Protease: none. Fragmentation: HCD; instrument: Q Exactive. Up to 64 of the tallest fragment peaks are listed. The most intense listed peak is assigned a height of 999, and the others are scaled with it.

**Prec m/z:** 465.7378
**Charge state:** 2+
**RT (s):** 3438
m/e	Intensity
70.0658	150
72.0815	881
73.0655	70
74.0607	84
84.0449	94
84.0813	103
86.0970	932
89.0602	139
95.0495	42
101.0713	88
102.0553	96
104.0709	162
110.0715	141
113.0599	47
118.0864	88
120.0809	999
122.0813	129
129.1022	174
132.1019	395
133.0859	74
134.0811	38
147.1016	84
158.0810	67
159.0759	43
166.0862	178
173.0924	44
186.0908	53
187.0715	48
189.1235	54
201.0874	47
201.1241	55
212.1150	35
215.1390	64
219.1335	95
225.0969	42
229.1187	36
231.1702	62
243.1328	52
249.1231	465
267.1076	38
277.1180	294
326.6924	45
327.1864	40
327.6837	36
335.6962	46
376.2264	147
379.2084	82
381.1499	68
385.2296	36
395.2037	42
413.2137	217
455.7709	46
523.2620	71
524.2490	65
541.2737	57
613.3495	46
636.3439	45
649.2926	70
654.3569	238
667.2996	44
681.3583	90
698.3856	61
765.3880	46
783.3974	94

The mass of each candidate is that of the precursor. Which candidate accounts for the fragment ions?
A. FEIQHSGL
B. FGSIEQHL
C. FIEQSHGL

A; FEIQHSGL. The b and y ions that match come to 8 for A, 2 for B and 5 for C.

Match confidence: high
Peak labels: {"y1": 132.1019, "y2": 189.1235, "y4": 413.2137, "y5": 541.2737, "y6": 654.3569, "y6++": 327.6837, "y7": 783.3974, "b2": 277.1180, "y4-H2O": 395.2037, "y5-H2O": 523.2620, "y5-NH3": 524.2490, "y6-H2O": 636.3439, "y7-H2O": 765.3880, "a2": 249.1231, "EI-CO internal": 215.1390, "HS internal": 225.0969, "EI internal": 243.1328, "IQH internal": 379.2084, "immonium E-H2O": 84.0449, "immonium L/I": 86.0970, "immonium Q": 101.0713, "immonium E": 102.0553, "immonium H": 110.0715, "immonium F": 120.0809}